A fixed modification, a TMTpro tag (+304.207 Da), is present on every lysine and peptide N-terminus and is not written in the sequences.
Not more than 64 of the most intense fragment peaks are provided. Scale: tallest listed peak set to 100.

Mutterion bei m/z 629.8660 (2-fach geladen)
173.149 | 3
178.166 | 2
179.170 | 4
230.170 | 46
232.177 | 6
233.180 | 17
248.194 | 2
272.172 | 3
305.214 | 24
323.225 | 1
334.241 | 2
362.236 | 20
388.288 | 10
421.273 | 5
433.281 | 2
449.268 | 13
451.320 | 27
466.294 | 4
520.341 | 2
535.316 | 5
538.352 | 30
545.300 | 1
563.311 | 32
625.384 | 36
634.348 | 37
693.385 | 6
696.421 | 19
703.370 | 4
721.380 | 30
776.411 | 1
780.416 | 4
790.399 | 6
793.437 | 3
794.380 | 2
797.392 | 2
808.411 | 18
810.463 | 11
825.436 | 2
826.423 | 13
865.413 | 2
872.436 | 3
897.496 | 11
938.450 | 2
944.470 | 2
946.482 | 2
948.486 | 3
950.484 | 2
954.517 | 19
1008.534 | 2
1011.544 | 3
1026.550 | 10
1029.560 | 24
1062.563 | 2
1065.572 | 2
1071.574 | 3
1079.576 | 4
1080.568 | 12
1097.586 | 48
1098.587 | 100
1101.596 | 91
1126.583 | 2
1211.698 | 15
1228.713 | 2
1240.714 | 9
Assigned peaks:
451.32: y1 +K
538.35: y2 +S
625.38: y3 +S
696.42: y4 +A
810.46: y5 +N
897.50: y6 +S
362.24: b1 +G
449.27: b2 +S
563.31: b3 +N
634.35: b4 +A
721.38: b5 +S
808.41: b6 +S
520.34: y2-H2O
793.44: y5-NH3
545.30: b3-H2O
703.37: b5-H2O
790.40: b6-H2O
334.24: a1
421.27: a2
535.32: a3
693.39: a5
780.42: a6
305.21: cleaved tag
ID: GSNASSK, almost certain
Mods: only the fixed ones | Chemical formula: C40[13C]14H93N11[15N]4O18 | Calculated monoisotopic mass: 1257.7174 Da | Precursor mass error: +0.0 ppm | Bond coverage: 6 of 6 | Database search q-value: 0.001 | From protein: Peroxisomal 2,4-dienoyl-CoA reductase [(3E)-enoyl-CoA-producing] (Decr2, Q9WV68) | Location: 222-228 | Stretches of unproven order: none

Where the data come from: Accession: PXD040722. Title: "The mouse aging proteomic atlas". organism=Mus musculus. The sample: strain: C57BL/6J; genotype: wild type; mixed in run: ages 6, 15, 24 and 30 months. The protein sample was treated with trypsin for digestion. Acquisition was done on Orbitrap Fusion Lumos.